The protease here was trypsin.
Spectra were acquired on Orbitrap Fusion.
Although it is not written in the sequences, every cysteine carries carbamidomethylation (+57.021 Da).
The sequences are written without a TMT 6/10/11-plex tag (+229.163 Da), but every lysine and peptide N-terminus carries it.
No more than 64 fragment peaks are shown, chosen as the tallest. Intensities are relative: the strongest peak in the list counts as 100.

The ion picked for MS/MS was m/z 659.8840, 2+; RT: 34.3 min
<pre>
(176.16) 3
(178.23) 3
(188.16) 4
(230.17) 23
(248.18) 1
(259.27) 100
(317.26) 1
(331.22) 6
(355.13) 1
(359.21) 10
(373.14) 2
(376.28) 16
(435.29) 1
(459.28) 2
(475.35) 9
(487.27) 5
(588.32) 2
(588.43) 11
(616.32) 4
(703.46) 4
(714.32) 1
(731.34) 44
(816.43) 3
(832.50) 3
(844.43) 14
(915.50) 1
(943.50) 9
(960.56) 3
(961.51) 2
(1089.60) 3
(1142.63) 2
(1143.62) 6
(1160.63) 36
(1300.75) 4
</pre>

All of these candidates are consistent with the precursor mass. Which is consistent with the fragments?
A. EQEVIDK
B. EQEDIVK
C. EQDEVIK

EQEDIVK, candidate B. Matched b and y ions per candidate: 8 for A, 12 for B and 8 for C.

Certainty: almost certain
Ion assignments:
376.28 y1+
475.35 y2+
588.43 y3+
703.46 y4+
832.50 y5+
960.56 y6+
359.21 b1+
487.27 b2+
616.32 b3+
731.34 b4+
844.43 b5+
943.50 b6+
714.32 b4-NH3+
331.22 a1+
459.28 a2+
588.32 a3+
816.43 a5+
915.50 a6+
355.13 int. QED-H2O
373.14 int. QED
230.17 intact tag